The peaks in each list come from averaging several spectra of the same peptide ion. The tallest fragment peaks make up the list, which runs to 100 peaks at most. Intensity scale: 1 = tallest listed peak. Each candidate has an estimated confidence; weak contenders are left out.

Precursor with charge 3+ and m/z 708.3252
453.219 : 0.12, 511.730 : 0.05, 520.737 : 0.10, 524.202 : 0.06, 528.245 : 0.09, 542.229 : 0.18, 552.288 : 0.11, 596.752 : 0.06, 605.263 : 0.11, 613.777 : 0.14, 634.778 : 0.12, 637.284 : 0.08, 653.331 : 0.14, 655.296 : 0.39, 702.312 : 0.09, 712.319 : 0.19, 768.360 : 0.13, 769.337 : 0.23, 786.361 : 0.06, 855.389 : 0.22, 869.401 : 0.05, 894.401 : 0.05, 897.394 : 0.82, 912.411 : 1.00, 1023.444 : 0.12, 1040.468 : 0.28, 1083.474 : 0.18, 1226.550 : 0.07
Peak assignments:
453.219: y3
552.288: y4
653.331: y5
768.360: y6
855.389: y7
912.411: y8
1040.468: y9
520.737: y9 2+
1226.550: y10
613.777: y10 2+
655.296: b6
712.319: b7
769.337: b8
897.394: b9
1083.474: b10
634.778: b12 2+
894.401: y8-H2O
1023.444: y9-NH3
511.730: y9-H2O 2+
605.263: y10-NH3 2+
524.202: b5-H2O
637.284: b6-H2O
869.401: a9
702.312: prec-H2O 3+
Assignment: HESSTLGGQWQGSDTVFMR (99%)
Modifications: none | Elemental formula: C90H135N27O31S | Monoisotopic mass: 2121.9538 Da | Backbone bonds with an ion: 11 of 18

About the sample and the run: The sample under study is from Zea mays. MS2 fragmentation method: CID.